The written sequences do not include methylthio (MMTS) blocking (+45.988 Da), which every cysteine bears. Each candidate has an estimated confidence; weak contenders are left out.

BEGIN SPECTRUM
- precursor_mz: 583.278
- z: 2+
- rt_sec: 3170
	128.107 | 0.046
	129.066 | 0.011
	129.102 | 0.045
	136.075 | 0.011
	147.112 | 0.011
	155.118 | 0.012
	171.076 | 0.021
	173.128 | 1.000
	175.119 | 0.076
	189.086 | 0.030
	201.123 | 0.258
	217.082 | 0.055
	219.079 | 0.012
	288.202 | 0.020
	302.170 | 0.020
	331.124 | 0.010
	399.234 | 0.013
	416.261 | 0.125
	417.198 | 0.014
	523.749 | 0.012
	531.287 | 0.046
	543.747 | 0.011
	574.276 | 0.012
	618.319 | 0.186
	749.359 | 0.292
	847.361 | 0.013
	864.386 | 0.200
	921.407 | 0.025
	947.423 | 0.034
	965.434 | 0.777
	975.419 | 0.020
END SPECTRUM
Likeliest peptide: TVTDMSDQLR (confident)
Calculated monoisotopic mass: 1164.5445 Da
Observed mass: 1164.541 Da
Peak labels: 173.128 = a2 | 175.119 = y1 | 189.086 = TD-28 internal | 201.123 = b2 | 217.082 = TD internal | 219.079 = MS internal | 288.202 = y2 | 302.170 = b3 | 331.124 = SDQ internal | 399.234 = y3-17 | 416.261 = y3 | 417.198 = b4 | 523.749 = y9-18^2+ | 531.287 = y4 | 574.276 = precursor-18^2+ | 618.319 = y5 | 749.359 = y6 | 847.361 = y7-17 | 864.386 = y7 | 947.423 = y8-18 | 965.434 = y8

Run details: Sample: Marchantia polymorpha. Digested with trypsin. Instrument: Orbitrap Exploris 480 (fragmentation by HCD).